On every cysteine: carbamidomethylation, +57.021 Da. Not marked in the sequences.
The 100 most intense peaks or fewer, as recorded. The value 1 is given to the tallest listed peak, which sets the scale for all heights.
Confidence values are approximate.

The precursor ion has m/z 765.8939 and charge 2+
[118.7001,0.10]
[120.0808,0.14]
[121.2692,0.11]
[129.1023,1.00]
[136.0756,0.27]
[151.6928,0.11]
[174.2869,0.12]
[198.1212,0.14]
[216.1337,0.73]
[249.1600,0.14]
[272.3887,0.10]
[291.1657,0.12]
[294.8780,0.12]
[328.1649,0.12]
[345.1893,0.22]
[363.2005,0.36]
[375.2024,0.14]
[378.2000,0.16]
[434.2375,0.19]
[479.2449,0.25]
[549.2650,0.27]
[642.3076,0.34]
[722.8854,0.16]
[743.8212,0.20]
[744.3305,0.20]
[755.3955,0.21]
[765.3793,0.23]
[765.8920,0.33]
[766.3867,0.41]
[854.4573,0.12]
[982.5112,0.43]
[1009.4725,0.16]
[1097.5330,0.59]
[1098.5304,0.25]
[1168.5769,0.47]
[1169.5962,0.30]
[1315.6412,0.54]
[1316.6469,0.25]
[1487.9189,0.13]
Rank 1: SKFAN[+0.9840]GAVIYTSSGK
Estimated confidence: 99%
Modified residues: deamidation on N5
Formula: C68H107N17O23
Calculated mass: 1529.7726 Da
Precursor error: +0.4 ppm
Matched intensity: 76%
Source protein: Malonate-semialdehyde dehydrogenase (iolA, A0ABN3Z6U2)
Order taken from the database: S1-K2, G6-A7, S13-K15
Assigned peaks: 291.17 y3, 378.20 y4, 479.24 y5, 642.31 y6, 755.40 y7, 854.46 y8, 982.51 y10, 1097.53 y11, 1168.58 y12, 1315.64 y13, 216.13 b2, 363.20 b3, 434.24 b4, 549.27 b5, 129.10 y1-H2O, 198.12 b2-H2O, 345.19 b3-H2O, 765.89 parent++, 120.08 imm F, 136.08 imm Y, 766.39 parent++ iso1, 1098.53 y11 iso1, 1316.65 y13 iso1

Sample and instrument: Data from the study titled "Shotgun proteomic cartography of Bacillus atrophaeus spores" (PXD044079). Species of origin: Bacillus atrophaeus ATCC 9372. Experimental condition: strain: ATCC 9372; material: spores; extract: SDS-PAGE single band, trypsin digest. Enzymatic digestion was performed using trypsin. Instrument | Q Exactive HF.